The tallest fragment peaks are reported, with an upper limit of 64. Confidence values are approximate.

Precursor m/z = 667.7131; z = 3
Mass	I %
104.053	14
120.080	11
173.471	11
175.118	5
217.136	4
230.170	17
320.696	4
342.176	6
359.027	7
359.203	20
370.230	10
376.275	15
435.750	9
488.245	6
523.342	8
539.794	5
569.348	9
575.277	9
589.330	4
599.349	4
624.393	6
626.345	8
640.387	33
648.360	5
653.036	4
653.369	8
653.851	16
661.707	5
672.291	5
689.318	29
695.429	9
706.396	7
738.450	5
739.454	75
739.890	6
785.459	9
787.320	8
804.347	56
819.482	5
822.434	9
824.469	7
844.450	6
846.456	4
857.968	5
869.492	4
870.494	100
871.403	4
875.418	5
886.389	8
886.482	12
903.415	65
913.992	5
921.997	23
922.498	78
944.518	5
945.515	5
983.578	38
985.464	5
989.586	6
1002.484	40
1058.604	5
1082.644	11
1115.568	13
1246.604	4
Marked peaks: 376.275: y1, 523.342: y2, 624.393: y3, 695.429: y4, 846.456: y5, 945.515: y6, 1058.604: y7, 857.968: y15++, 626.345: b6, 844.450: b8, 661.707: prec-H2O+++, 120.080: immonium F, 230.170: intact tag
Sequence: [TMT6plex]-GGGPGAFAVIVEATFK[TMT6plex] + a sodium ion in place of a proton (+21.982 Da) (site open)
Confidence: weak
Precursor neutral mass: 2000.117 Da

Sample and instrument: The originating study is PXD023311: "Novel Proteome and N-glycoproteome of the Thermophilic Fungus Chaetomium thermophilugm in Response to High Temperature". This one is from Thermochaetoides thermophila. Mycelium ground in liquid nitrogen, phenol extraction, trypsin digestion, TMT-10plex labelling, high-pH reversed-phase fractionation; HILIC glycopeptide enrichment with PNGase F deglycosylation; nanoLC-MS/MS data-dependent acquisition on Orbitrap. Sample conditions: strain: CGMCC 3.17990; material: mycelium; medium: CCM medium; time: 3 days growth; temperature: 30, 50 and 55 °C mixed in one TMT set; fraction: 1. Digestion of the proteins employed trypsin. How were the spectra acquired? On Q Exactive Plus, using HCD.